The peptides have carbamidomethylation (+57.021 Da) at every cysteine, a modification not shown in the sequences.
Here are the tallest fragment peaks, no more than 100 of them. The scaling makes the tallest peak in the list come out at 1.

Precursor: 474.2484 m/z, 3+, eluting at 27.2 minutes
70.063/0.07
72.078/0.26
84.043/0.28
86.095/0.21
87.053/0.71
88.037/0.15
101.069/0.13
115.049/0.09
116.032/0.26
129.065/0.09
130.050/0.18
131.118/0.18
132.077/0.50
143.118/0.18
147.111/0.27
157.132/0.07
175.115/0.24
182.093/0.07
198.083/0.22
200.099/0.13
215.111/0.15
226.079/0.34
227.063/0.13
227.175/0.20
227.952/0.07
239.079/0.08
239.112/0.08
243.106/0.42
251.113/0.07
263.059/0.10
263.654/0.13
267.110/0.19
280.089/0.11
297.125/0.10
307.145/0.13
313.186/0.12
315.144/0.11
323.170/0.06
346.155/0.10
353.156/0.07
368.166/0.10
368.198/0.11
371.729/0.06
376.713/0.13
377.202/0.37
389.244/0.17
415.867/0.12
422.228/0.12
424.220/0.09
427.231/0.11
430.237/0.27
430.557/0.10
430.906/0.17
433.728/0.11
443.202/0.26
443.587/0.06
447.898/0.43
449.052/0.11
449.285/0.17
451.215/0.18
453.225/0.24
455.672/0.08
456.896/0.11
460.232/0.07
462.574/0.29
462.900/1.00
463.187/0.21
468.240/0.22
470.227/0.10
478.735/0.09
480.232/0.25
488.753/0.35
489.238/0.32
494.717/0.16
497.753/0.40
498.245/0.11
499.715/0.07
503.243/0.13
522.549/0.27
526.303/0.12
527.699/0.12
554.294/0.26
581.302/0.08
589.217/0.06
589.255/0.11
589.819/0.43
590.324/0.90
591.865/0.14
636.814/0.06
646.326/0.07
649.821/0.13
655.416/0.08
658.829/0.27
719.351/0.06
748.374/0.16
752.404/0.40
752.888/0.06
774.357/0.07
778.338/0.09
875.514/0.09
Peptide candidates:
* NQAIQNPEHTIR (99%)
Elemental formula: C59H97N21O20
Calculated monoisotopic mass: 1419.7219 Da
Precursor mass error: +1.1 ppm
Share of listed intensity explained: 34%
Backbone bonds with an ion: 8 of 11
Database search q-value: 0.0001
Organism: Haloferax mediterranei
Observed mass: 1419.723 Da
Order not fixed by the main ion series: N1-Q2, P7-E8, T10-I11
Peak labels: 87.053 a1, 589.819 y10^2+, 243.106 b2, 752.404 y6, 497.753 y8^2+, 488.753 y8-H2O^2+, 226.079 b2-NH3, 489.238 y8-NH3^2+, 84.043 Imm-E-H2O, 554.294 y9^2+, 175.115 y1, 468.240 parent-H2O^3+, 86.095 Imm-L/I, 389.244 y3, 748.374 b7-H2O, 215.111 a2, 376.713 y6^2+, 263.654 y4^2+, 101.069 Imm-Q, 313.186 int QAI, 526.303 y4, 368.198 y6-NH3^2+, 427.231 b4, 433.728 y7^2+, 297.125 b3-NH3, 581.302 y10-NH3^2+, 70.063 Imm-P

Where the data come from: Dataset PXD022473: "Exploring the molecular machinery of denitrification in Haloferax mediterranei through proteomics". Derived from Haloferax mediterranei ATCC 33500. Sample details: strain: R-4 (ATCC 33500); material: membrane fraction (detergent micelles); genotype: wild type; treatment: anaerobic with 50 mM nitrate (denitrifying); time: 6 days anaerobic incubation; medium: 20% salt water with 0.5% yeast extract; extract: Triton X-100 solubilised membrane proteins; method: reversed-phase peptide LC, positive ESI QTOF, Auto MS/MS. Proteins were digested with trypsin. Peptide fragmentation: CID.